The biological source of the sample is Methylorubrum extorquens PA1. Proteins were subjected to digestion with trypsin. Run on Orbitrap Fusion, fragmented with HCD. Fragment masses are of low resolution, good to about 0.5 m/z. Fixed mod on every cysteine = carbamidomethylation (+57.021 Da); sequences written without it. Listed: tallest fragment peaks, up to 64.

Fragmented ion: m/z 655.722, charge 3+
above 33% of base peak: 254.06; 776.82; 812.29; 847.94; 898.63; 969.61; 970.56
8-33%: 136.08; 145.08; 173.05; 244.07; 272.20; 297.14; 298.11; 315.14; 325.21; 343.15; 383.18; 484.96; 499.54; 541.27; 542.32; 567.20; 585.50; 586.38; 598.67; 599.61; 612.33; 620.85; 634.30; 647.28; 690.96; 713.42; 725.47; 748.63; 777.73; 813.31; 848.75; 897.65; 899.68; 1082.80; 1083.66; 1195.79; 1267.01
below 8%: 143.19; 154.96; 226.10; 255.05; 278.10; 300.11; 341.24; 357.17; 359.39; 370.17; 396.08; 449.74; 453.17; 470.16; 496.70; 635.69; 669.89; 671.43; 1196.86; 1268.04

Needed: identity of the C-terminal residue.
Arginine, R.

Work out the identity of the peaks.
585.50 y5
713.42 y6
357.17 y6++
898.63 y8
449.74 y8++
969.61 y9
1082.80 y10
542.32 y10++
1195.79 y11
1267.01 y12
634.30 y12++
776.82 y15++
812.29 y16++
847.94 y17++
173.05 b2
272.20 b3
343.15 b4
254.06 b3-H2O
325.21 b4-H2O
453.17 b6-H2O
145.08 a2
244.07 a3
671.43 a8
598.67 y11++ or y18+++
899.68 y8 isotope
970.56 y9 isotope
1083.66 y10 isotope
1196.86 y11 isotope
1268.04 y12 isotope

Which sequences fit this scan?
1) ATVAAGDLALIAGQKPVITR (confidence 99%)

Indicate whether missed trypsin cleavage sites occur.
The peptide contains none.

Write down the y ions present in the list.
y5, y6, y8, y9, y10, y11, y12, y15, y16 and y17.